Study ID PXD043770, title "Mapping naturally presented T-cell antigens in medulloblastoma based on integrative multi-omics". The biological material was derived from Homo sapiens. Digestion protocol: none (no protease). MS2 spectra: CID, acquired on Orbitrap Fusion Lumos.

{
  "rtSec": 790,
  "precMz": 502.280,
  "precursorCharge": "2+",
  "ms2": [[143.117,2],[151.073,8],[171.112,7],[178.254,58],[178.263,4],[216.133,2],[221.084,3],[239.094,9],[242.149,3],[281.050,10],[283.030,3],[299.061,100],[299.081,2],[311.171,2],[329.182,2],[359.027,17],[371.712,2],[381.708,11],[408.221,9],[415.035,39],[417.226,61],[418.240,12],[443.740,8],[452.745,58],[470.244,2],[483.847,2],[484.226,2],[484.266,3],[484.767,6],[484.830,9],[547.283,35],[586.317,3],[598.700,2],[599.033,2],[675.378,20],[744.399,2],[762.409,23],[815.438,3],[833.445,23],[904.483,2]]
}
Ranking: {"VAASKERSGV": 0.99}
Modified residues: none
Formula: C41H74N14O15
Calculated monoisotopic mass: 1002.5458 Da
Intensity explained: 51%
Bonds covered: 8 of 9
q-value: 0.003
Neutral mass: 1002.545 Da
Fragment assignments:
  418.240 y4
  547.283 y5
  675.378 y6
  762.409 y7
  381.708 y7++
  833.445 y8
  417.226 y8++
  904.483 y9
  452.745 y9++
  171.112 b2
  242.149 b3
  329.182 b4
  586.317 b6
  371.712 b7++
  443.740 b9++
  744.399 y7-H2O
  815.438 y8-H2O
  408.221 y8-H2O++
  311.171 b4-H2O
  143.117 a2
  216.133 internal SK